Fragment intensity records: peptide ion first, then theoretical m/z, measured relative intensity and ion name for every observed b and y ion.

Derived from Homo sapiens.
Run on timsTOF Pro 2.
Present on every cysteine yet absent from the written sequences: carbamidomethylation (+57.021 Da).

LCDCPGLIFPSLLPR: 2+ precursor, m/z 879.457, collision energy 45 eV
1484.793 / 47 y13; 1209.735 / 42 y11;
1173.543 / 28 b10; 1112.683 / 55 y10;
1076.490 / 48 b9; 1055.661 / 14 y9;
942.577 / 51 y8; 929.422 / 52 b8;
829.493 / 99 y7; 816.338 / 14 b7;
703.254 / 100 b6; 682.425 / 83 y6;
646.232 / 62 b5; 585.372 / 32 y5;
549.180 / 58 b4; 389.149 / 52 b3;
385.256 / 85 y3; 274.122 / 7 b2;
272.172 / 48 y2

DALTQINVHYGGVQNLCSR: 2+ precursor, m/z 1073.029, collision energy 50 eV
1290.601 / 28 y11; 1155.579 / 39 b10;
1153.542 / 16 y10; 992.516 / 53 b9;
990.479 / 41 y9; 933.457 / 27 y8;
876.436 / 46 y7; 777.367 / 35 y6;
756.389 / 34 b7; 649.309 / 32 y5;
642.346 / 38 b6; 535.266 / 100 y4;
529.262 / 56 b5; 422.182 / 57 y3

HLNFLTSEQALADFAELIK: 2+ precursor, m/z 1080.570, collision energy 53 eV
1535.795 / 6 y14; 1218.673 / 26 y11;
1141.564 / 17 b10; 1070.526 / 45 b9;
942.468 / 44 b8; 906.493 / 57 y8;
835.456 / 24 y7; 813.425 / 37 b7;
726.393 / 41 b6; 720.429 / 78 y6;
625.346 / 100 b5; 512.262 / 57 b4;
502.324 / 59 y4; 373.281 / 48 y3;
260.197 / 54 y2; 251.150 / 58 b2

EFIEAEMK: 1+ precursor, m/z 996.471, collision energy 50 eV
720.360 / 74 y6; 719.325 / 44 b6;
607.276 / 91 y5; 590.282 / 90 b5;
478.233 / 43 y4; 407.196 / 100 y3